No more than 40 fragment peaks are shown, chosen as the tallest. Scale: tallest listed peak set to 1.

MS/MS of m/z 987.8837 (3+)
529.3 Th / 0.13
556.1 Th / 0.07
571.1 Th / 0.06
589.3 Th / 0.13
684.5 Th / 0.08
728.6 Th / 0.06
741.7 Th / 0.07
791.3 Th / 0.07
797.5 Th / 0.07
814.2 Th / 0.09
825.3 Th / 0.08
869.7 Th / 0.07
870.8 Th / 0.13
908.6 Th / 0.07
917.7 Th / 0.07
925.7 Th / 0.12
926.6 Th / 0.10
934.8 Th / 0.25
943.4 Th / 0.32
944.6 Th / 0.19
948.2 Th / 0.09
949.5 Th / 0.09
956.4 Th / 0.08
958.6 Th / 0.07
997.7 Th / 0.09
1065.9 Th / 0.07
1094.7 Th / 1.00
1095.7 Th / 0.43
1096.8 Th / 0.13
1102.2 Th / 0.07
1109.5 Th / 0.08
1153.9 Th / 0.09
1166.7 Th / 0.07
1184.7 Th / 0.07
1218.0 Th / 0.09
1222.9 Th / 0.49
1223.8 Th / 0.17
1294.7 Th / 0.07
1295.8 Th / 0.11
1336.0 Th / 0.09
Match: SKGTAEKLQPEDITQIQPQQLVLQLR
ID confidence: probable, 90%
Mods: none | Chemical formula: C129H221N37O42 | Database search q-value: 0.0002 | Measured neutral mass: 2960.629 Da
Peak identities: y4 (529.3), b7-H2O (684.5), y6 (741.7), b8-H2O (797.5), b15 2+ (814.2), y7 (869.7), b16 2+ (870.8), b17-H2O 2+ or b9-H2O (925.7), b17 2+ (934.8), b9 (943.4), y8 (997.7), y9 (1094.7), y9 M+1 (1095.7), b20-H2O 2+ (1102.2), y10 (1222.9), y10 M+1 (1223.8), y22 2+ (1294.7), y11 (1336.0)

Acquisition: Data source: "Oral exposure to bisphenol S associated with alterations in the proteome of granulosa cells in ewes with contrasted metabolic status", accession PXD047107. The sample derives from Ovis aries. The digestion used trypsin. Instrument used: LTQ Orbitrap Velos. Fragment m/z values are accurate only to about 0.5.